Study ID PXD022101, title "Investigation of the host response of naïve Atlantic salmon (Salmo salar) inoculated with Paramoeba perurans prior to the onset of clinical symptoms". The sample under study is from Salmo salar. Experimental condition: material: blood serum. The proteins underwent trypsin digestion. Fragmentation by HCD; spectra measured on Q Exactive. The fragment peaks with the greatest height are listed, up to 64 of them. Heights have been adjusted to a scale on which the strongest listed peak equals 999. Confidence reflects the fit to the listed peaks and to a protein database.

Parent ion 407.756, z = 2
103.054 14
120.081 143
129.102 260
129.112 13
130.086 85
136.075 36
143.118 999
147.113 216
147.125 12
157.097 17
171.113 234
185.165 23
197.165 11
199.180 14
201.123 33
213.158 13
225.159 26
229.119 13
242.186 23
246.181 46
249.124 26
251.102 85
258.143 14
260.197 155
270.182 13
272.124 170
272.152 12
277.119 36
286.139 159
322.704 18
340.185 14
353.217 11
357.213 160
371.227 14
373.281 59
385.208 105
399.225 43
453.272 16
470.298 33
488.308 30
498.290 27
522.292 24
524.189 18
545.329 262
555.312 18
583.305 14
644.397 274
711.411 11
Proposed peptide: GLVGDIIK - 99%
Chemical formula: C37H67N9O11
Calculated monoisotopic mass: 813.4960 Da
Bonds covered: 6 of 7
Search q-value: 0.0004
From protein: Nucleoside diphosphate kinase (NDKA, B5XCJ8)
Taxon: Salmo salar
Order taken from the database: G1-L2
What each peak is:
y1-18	129.102
y1-17	130.086
a2	143.118
y1	147.113
internal VG	157.097
b2	171.113
internal LV-28	185.165
internal DI-28	201.123
internal LV	213.158
internal DI	229.119
a3	242.186
y2	260.197
b3	270.182
internal VGD	272.124
internal GDI	286.139
y6^2	322.704
y3	373.281
internal LVGD	385.208
internal GDII	399.225
y4-18	470.298
y4	488.308
y5	545.329
b6	555.312
y6	644.397